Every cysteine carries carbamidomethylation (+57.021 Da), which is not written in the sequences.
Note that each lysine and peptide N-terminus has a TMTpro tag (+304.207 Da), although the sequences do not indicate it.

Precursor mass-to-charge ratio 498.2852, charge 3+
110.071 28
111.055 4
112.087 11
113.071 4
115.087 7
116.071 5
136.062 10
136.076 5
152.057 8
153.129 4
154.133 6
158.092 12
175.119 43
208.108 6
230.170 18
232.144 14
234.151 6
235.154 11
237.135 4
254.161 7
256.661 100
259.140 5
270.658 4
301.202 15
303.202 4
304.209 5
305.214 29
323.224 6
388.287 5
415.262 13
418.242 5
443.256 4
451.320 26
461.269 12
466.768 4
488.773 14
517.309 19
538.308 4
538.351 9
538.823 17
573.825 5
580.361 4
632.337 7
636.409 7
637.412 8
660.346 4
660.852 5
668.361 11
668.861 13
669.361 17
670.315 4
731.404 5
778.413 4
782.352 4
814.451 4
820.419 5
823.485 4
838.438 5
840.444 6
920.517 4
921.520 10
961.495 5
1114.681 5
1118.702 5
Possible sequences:
#1 ARTEVDVAATR	99%
Modified residues: only the fixed ones | Elemental formula: C56[13C]7H110N18[15N]2O21 | Calculated monoisotopic mass: 1491.8330 Da | Mass error: +0.5 ppm | Cleavages seen: 7 of 10 | From protein: Leucine rich adaptor protein 1 (LURAP1, Q96LR2) | Species: Homo sapiens | Measured neutral mass: 1491.834 Da | Stretches of unproven order: A1-R2, T3-E4, A9-T10
Assignments:
112.087: Imm-R-17
158.092: y(1)-17
175.119: y(1)
259.140: y(2)-17
305.214: whole tag
418.242: y(4)
488.773: b(6)(2+)
517.309: y(5)
538.308: b(7)(2+)
573.825: b(8)(2+)
632.337: y(6)
731.404: y(7)
961.495: y(9)

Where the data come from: Organism(s): Homo sapiens. Peptides were generated by digestion with trypsin. Spectra were acquired by HCD fragmentation; the instrument was Orbitrap Exploris 480.